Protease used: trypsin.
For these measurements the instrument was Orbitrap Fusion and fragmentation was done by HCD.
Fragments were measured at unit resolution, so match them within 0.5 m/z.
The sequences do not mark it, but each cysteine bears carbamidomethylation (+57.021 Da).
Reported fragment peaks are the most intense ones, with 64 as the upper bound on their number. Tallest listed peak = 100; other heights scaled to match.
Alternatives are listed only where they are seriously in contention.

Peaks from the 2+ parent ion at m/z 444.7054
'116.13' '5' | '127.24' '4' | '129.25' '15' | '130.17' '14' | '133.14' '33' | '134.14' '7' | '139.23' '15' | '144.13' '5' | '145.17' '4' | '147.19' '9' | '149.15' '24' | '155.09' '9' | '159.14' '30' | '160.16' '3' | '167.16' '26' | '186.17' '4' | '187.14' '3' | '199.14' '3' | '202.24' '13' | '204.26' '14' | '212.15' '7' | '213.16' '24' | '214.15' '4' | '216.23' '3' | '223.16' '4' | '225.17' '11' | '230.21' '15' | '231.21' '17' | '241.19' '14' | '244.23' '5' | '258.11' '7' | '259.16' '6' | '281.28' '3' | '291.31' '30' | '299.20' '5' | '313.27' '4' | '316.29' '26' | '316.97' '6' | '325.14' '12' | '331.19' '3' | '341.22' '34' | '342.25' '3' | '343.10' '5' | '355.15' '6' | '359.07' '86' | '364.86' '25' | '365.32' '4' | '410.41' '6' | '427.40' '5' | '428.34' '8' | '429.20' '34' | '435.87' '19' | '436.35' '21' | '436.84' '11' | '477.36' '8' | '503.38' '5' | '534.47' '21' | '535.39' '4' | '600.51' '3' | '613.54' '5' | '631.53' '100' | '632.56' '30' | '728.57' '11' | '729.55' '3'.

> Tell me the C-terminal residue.
That is lysine (K).

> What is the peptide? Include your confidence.
CPPGWSGK (prob. 0.99)

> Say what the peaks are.
147.19	y1 +K
204.26	y2 +G
291.31	y3 +S
477.36	y4 +W
534.47	y5 +G
631.53	y6 +P
316.29	y6++
728.57	y7 +P
364.86	y7++
258.11	b2 +CP
355.15	b3 +P
129.25	y1-H2O
186.17	y2-H2O
613.54	y6-H2O
133.14	a1
230.21	a2
435.87	p-H2O++
159.14	imm(W)
535.39	y5 isotope
632.56	y6 isotope
729.55	y7 isotope

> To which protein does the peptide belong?
Neurogenic locus notch homolog protein 1 (NOTCH1, P46531, Homo sapiens), residues 129 to 136; number of other genes with the same peptide: 1.